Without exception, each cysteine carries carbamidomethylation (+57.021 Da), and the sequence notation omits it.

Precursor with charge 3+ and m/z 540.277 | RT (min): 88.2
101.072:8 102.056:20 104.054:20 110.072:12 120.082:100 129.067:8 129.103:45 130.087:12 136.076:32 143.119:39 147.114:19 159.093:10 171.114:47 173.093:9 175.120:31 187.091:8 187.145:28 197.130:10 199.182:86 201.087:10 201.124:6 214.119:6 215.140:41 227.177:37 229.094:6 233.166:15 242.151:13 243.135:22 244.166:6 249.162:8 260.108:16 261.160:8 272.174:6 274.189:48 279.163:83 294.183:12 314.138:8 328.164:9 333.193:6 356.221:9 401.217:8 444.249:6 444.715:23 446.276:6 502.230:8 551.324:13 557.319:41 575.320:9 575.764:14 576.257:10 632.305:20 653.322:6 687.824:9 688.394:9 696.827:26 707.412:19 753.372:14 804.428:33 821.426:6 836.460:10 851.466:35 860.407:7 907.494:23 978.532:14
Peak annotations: imm. E (102.06) | imm. F (120.08) | y1 (175.12) | a2 (199.18) | b2 (227.18) | y4++ (279.16) | y5-NH3++ (328.16) | b3 (356.22) | y7++ (444.72) | y8++ (502.23) | y4 (557.32) | y9++ (575.76) | y10++ (632.31) | y11-H2O++ (687.82) | y11++ (696.83) | y12++ (753.37)
Hits:
* ILELFDSEDPRER	99%
Chemical formula: C70H111N19O25 | Monoisotopic mass: 1617.7999 Da | Matched intensity: 41% | Bonds covered: 8 of 12 | Protein: Serine/threonine-protein phosphatase 2A 56 kDa regulatory subunit (RTS1, Q59Q44) | Protein positions: 409-421 | Species: Candida albicans | Neutral mass: 1617.809 Da

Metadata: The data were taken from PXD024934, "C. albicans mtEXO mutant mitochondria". This one is from Candida albicans. Sample details: material: isolated mitochondria; extract: FASP trypsin digest. Digestion of the proteins employed trypsin. Instrument and fragmentation method: LTQ Orbitrap Elite, HCD.